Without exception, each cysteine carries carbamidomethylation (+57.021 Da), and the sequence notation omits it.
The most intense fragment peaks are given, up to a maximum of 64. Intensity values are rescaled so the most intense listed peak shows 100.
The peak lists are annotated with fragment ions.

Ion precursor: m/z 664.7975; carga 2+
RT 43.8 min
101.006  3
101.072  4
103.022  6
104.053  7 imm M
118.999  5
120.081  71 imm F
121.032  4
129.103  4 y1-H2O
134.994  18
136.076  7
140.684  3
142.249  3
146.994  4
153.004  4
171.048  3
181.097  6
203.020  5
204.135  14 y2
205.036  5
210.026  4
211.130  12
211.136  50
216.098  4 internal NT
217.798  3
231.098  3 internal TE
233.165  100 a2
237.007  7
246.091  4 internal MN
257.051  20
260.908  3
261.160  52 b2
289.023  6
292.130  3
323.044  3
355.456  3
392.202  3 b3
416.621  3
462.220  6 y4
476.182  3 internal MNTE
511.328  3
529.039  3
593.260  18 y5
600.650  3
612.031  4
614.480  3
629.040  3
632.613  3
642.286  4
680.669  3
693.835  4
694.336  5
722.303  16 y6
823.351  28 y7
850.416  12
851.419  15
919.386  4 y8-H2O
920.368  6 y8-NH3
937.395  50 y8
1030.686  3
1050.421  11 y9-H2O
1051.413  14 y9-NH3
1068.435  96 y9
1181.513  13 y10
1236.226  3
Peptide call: FLMNTEMEEGK
ID confidence: 99%
Mods: none | Formula: C56H89N13O20S2 | Share of listed intensity explained: 66% | Source protein: Zinc finger protein 507 (ZNF507, Q8TCN5) | Position in protein: 414-424 | Protein's organism: Homo sapiens | Observed mass: 1327.580 Da | Residues the ladder does not order: G10-K11

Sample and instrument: Taxonomy: Homo sapiens. Conditions of this sample: strain: U2OS; material: cells; method: Q Exactive HF; fraction: F1. Enzymatic digestion was performed using trypsin. Fragmented using HCD.